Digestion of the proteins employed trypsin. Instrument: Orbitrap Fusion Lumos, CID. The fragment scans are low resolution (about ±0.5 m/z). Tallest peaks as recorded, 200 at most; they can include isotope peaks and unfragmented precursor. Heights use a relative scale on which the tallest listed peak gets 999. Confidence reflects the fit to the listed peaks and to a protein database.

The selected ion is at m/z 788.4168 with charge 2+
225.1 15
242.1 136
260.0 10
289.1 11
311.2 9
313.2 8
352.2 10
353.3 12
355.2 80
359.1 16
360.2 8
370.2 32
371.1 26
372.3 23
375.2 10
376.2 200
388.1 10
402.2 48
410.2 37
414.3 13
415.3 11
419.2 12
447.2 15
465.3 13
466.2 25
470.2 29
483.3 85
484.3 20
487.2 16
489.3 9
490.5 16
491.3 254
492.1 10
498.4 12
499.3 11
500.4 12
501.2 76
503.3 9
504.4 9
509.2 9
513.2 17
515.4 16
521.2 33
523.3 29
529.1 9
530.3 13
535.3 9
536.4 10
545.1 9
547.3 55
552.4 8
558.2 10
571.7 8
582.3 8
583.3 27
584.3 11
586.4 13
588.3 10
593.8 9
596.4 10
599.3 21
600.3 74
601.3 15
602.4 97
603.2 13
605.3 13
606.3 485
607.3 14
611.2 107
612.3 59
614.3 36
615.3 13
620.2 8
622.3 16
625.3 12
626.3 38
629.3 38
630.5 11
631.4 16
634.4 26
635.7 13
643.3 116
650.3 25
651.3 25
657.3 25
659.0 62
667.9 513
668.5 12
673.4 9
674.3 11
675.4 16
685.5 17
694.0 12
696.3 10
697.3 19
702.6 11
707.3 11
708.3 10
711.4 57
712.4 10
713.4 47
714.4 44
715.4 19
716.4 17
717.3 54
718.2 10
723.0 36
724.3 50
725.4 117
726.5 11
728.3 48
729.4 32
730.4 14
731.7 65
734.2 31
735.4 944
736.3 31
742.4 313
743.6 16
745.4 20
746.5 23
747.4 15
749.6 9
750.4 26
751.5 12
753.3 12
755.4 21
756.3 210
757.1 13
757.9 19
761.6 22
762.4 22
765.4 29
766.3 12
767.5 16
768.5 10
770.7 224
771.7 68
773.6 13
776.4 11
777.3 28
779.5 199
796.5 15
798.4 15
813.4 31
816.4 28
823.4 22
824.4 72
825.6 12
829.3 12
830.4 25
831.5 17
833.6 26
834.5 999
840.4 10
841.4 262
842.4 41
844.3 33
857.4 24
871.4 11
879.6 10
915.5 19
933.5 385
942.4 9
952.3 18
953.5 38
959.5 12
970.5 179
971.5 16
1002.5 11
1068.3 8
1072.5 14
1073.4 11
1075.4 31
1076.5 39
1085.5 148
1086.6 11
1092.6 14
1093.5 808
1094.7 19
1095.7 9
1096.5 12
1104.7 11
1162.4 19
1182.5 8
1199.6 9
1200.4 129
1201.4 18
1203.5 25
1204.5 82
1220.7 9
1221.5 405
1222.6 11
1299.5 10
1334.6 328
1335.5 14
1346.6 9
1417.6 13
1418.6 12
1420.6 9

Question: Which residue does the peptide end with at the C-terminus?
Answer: Lysine, i.e. K.

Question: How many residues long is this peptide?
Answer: 11 amino acid residues.

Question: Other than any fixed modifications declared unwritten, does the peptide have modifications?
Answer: Yes. What should be reported: carbamidomethylation on C5 and a TMT 6/10/11-plex tag on K11.

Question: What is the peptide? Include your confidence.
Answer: LQIQC[Carbamidomethyl]VVEDDK[TMT6plex] (prob. 0.99)

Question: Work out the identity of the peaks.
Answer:
376.2  y1
491.3  y2
606.3  y3
735.4  y4
834.5  y5
933.5  y6
1093.5  y7
547.3  y7++
1221.5  y8
611.2  y8++
1334.6  y9
667.9  y9++
242.1  b2
355.2  b3
483.3  b4
643.3  b5
742.4  b6
841.4  b7
970.5  b8
1085.5  b9
1200.4  b10
717.3  y4-H2O
816.4  y5-H2O
1075.4  y7-H2O
1076.5  y7-NH3
1203.5  y8-H2O
1204.5  y8-NH3
602.4  y8-H2O++
466.2  b4-NH3
626.3  b5-NH3
724.3  b6-H2O
725.4  b6-NH3
823.4  b7-H2O
824.4  b7-NH3
953.5  b8-NH3
813.4  a7
779.5  parent-H2O++
484.3  b4 isotope
492.1  y2 isotope
607.3  y3 isotope
718.2  y4-H2O isotope
726.5  b6-NH3 isotope
736.3  y4 isotope
743.6  b6 isotope
825.6  b7-NH3 isotope
842.4  b7 isotope
971.5  b8 isotope
1086.6  b9 isotope
1094.7  y7 isotope
1201.4  b10 isotope
1222.6  y8 isotope
1335.5  y9 isotope